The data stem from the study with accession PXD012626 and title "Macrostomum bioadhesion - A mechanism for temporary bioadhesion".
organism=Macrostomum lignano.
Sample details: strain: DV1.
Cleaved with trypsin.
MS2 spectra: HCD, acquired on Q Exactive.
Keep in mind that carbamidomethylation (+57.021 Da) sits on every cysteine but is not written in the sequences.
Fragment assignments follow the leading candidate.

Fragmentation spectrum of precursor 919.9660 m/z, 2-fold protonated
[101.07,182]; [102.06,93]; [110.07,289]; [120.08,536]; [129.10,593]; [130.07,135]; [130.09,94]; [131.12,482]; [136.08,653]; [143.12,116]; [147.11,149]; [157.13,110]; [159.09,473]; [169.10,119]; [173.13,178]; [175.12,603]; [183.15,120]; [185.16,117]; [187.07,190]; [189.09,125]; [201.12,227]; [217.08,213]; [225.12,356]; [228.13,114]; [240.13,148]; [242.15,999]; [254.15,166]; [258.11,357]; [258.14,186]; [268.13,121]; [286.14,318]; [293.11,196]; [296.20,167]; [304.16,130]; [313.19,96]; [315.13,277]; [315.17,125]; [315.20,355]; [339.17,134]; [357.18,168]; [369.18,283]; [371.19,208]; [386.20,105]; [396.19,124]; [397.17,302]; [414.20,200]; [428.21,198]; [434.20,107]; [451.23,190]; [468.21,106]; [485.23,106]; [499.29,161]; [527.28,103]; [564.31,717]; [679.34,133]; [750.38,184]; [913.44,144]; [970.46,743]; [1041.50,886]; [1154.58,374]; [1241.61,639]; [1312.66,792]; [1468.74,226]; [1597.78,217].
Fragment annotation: 175.12 = y1, 304.16 = y2, 451.23 = y3, 564.31 = y4, 679.34 = y5, 750.38 = y6, 913.44 = y7, 970.46 = y8, 1041.50 = y9, 1154.58 = y10, 1241.61 = y11, 1312.66 = y12, 1468.74 = y14, 1597.78 = y15, 242.15 = b2, 371.19 = b3, 428.21 = b4, 527.28 = b5, 434.20 = y3-NH3, 225.12 = b2-NH3, 499.29 = a5, 173.13 = int SL-CO, 187.07 = int EG, 201.12 = int SL, 228.13 = int GVA, 240.13 = int VAS-H2O, 258.11 = int QE, 258.14 = int VAS, 268.13 = int EGV-H2O, 286.14 = int EGV, 315.13 = int QEG, 315.17 = int GVAS, 357.18 = int EGVA, 414.20 = int QEGV, 101.07 = imm(Q), 102.06 = imm(E), 120.08 = imm(F), 136.08 = imm(Y)
Putative IDs: {"IQEGVASLAGYADIFER": 0.99}
Molecular formula: C82H127N21O27; Calculated mass: 1837.9210 Da; Matched intensity: 70%; Bond coverage: 15 of 16; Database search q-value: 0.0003; Precursor neutral mass: 1837.917 Da; Order not fixed by the main ion series: I1-Q2